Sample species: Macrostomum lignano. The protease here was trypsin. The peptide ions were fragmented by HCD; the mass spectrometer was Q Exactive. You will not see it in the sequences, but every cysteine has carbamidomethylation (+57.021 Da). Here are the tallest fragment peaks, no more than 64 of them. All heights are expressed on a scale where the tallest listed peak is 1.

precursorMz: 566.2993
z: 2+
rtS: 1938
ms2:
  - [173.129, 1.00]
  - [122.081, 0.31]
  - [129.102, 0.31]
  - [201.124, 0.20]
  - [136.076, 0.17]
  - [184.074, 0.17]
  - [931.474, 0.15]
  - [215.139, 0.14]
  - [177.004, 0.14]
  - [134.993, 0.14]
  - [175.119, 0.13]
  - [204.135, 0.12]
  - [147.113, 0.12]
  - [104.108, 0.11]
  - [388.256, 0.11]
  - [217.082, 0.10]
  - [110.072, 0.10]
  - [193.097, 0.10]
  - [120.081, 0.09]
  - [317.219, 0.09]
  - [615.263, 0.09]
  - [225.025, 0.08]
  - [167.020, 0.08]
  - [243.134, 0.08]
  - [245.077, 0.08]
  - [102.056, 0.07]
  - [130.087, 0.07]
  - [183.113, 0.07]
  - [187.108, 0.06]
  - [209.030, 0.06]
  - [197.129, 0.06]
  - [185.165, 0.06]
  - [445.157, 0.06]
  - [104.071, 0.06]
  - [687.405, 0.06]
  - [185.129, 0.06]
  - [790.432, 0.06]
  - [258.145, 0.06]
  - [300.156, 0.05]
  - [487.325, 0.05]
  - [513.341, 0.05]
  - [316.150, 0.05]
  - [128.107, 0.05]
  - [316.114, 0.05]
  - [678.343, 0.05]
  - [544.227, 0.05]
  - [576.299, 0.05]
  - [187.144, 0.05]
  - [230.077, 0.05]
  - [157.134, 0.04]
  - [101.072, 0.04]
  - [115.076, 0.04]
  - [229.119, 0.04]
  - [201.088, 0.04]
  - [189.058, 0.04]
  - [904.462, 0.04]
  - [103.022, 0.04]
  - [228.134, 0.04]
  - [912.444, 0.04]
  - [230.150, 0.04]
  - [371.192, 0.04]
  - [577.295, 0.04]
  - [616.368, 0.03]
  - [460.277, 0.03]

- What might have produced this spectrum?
    SIDEAEVAIGK, 0.99

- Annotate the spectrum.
  immonium E (102.056), y(1)-H2O (129.102), y(1)-NH3 (130.087), y(1) (147.113), a(2) (173.129), b(2)-H2O (183.113), y(2)-NH3 (187.108), b(2) (201.124), y(2) (204.135), AEV internal (300.156), DEA internal (316.114), b(3) (316.150), y(3) (317.219), AEVA internal (371.192), y(4) (388.256), DEAE internal (445.157), y(5) (487.325), y(6) (616.368), y(7) (687.405), y(9) (931.474)

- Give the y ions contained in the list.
  y1, y2, y3, y4, y5, y6, y7 and y9.

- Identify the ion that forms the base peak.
  The peak at m/z 173.129 comes from a(2), that is, the first 2 residues (SI), charge 1+, minus CO.

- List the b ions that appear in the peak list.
  b2 and b3.

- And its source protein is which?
  Uncharacterized protein (BOX15_Mlig005438g1, A0A267GZX9), residues 229 to 239 (other genes whose proteins hold it: 2).